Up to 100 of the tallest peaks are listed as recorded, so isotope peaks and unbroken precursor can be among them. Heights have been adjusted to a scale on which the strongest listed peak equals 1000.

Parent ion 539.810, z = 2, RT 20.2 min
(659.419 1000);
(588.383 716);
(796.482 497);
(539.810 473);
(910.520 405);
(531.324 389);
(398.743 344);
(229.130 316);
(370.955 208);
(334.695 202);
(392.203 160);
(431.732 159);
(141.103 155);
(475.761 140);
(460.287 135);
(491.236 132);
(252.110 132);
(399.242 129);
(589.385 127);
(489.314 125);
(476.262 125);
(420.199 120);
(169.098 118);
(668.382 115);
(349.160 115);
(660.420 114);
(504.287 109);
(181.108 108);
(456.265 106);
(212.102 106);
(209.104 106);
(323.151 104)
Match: APNHAVVSRK (confidence 99%)
Modifications: none
Backbone bonds with an ion: 6 of 9
Precursor neutral mass: 1077.605 Da
Stretches of unproven order: V7-K10
Fragment matches: 141.103 is a2, 169.098 is b2, 181.108 is int(HA-CO), 209.104 is int(HA), 212.102 is int(PN), 252.110 is int(NH), 349.160 is int(PNH), 392.203 is a4, 398.743 is y7++, 399.242 is y7++ isotope, 420.199 is b4, 489.314 is y4, 491.236 is b5, 504.287 is y9++, 539.810 is precursor++, 588.383 is y5, 589.385 is y5 isotope, 659.419 is y6, 660.420 is y6 isotope, 796.482 is y7, 910.520 is y8

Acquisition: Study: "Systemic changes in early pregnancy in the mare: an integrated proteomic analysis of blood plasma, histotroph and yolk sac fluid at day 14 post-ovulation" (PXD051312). Material from Equus caballus was analysed. Proteins were subjected to digestion with trypsin. The technique used to fragment the peptides was HCD.